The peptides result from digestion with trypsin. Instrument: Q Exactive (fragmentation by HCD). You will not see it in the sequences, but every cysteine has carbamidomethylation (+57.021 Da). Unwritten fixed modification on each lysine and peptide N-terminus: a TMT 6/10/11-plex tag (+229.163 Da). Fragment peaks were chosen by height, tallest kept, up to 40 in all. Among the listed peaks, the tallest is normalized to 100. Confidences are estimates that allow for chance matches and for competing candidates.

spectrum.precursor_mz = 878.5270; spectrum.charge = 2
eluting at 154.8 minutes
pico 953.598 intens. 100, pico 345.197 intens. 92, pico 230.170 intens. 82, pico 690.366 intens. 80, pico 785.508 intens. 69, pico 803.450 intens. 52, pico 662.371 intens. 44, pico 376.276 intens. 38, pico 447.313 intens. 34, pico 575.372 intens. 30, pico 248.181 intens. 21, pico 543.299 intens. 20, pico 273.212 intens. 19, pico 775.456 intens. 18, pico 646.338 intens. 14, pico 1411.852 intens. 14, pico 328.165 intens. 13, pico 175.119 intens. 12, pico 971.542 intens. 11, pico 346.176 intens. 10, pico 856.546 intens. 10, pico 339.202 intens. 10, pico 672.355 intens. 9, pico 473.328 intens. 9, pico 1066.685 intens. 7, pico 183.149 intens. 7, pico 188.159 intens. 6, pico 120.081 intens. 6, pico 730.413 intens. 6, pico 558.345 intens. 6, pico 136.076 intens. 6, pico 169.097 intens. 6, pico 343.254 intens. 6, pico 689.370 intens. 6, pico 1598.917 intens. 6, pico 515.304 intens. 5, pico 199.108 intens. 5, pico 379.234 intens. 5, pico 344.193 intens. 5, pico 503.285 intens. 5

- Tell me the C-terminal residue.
  Lysine, symbol K.

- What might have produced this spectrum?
  1. DPTFIPAPIQAK: 0.99

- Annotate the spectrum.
  120.08 -> imm F, 169.10 -> int(PA), 199.11 -> int(PT), 230.17 -> whole tag, 328.17 -> int(PTF-H2O), 339.20 -> int(PIQ), 345.20 -> b1, 346.18 -> int(PTF), 376.28 -> y1, 379.23 -> int(IPAP), 447.31 -> y2, 515.30 -> a3, 543.30 -> b3, 558.35 -> y3-NH3, 575.37 -> y3, 662.37 -> a4, 672.36 -> b4-H2O, 690.37 -> b4, 775.46 -> a5, 785.51 -> y5, 803.45 -> b5, 856.55 -> y6, 953.60 -> y7, 971.54 -> b7, 1066.69 -> y8, 1411.85 -> y11

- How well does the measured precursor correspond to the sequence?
  Error +3.3 ppm vs. calculated m/z 878.5241.

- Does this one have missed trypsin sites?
  None were missed.

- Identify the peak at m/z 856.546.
  That peak, m/z 856.546, is y6: the last 6 residues (APIQAK), charge 1+.

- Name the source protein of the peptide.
  Angiotensinogen (AGT, P01019), residues 55 to 66.